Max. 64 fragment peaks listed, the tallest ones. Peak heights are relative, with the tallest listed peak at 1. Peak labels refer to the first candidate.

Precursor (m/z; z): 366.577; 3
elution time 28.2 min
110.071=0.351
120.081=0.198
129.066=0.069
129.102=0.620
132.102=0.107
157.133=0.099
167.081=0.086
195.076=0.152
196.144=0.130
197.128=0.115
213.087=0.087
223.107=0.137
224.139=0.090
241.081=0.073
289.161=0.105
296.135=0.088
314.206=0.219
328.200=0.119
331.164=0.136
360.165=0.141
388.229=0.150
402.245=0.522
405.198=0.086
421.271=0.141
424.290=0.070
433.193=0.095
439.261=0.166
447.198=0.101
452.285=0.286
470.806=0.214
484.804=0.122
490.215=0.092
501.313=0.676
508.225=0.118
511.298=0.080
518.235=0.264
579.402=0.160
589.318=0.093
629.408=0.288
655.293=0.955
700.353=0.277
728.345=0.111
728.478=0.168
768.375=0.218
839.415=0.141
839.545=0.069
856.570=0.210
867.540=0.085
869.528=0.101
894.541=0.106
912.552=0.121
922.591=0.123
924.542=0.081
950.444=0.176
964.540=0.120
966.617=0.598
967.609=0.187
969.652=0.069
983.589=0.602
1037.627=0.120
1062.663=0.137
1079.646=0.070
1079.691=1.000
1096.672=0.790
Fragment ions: [(132.102, "y1+ +L"), (402.245, "y3+ +NR"), (501.313, "y4+ +V"), (629.408, "y5+ +K"), (728.478, "y6+ +V"), (856.570, "y7+ +K"), (969.652, "y8+ +L"), (966.617, "b8+"), (839.545, "y7-NH3+"), (224.139, "b2-H2O+"), (452.285, "b4-NH3+"), (579.402, "b5-H2O+")]
Candidates:
1. QLKVKVNRL, probability 99%
Modifications: none
Elemental formula: C49H92N16O12
Calculated mass: 1096.7081 Da
Backbone bonds with an ion: 7 of 8
Source protein: p53 and DNA damage-regulated protein 1 (PDRG1, Q9NUG6)
Residues: 94-102
Protein's organism: Homo sapiens
Precursor neutral mass: 1096.709 Da
Order taken from the database: N7-R8
Another precursor seems to contribute: EEALHASHGF (3+, m/z 366.51): y2+ 223.107, y3+ 360.165, y4+ 447.198, y5+ 518.235, y6+ 655.293, y7+ 768.375, y8+ 839.415

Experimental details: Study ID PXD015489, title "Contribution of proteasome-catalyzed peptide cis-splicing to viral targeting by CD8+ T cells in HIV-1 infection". Sampled organism(s): Homo sapiens. Conditions of this sample: strain: C8166; material: T cell line cells; treatment: HIV-1 IIIB infection; extract: HLA class I-bound peptides (W6/32 immunoprecipitation). The peptides were not produced by a protease digestion step. What were the spectra measured on? Orbitrap Fusion Lumos.